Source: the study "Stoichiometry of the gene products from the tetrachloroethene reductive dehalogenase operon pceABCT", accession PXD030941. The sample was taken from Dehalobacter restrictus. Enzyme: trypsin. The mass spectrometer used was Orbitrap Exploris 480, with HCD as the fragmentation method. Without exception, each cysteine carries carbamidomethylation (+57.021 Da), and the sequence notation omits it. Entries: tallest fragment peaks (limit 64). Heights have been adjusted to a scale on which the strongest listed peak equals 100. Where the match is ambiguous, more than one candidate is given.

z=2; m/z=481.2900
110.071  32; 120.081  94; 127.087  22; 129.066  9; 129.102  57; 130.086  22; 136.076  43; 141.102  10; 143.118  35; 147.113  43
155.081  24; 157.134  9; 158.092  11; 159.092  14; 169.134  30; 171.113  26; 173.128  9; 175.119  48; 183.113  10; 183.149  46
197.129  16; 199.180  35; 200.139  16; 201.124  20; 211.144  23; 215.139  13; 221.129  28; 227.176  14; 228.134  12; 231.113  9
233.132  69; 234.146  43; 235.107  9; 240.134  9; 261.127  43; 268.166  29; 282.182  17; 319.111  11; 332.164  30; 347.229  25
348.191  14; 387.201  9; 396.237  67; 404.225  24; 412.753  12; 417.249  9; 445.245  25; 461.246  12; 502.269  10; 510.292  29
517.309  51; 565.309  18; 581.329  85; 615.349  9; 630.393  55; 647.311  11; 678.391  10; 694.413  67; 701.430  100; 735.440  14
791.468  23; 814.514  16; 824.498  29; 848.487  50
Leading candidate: LGPLAYISK, confident
Mods: none
Share of listed intensity explained: 39%
Backbone bonds with an ion: 8 of 8
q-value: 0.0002
Neutral mass: 960.565 Da
Cleavage: one end was not made by the enzyme
Order not fixed by the main ion series: none
Assigned peaks:
129.102  y1-H2O
130.086  y1-NH3
136.076  Y immonium
143.118  a2
147.113  y1
171.113  b2
234.146  y2
268.166  b3
282.182  internal PLA
347.229  y3
348.191  internal LAY
396.237  y7++
445.245  internal PLAY
510.292  y4
581.329  y5
615.349  b6
694.413  y6
791.468  y7
848.487  y8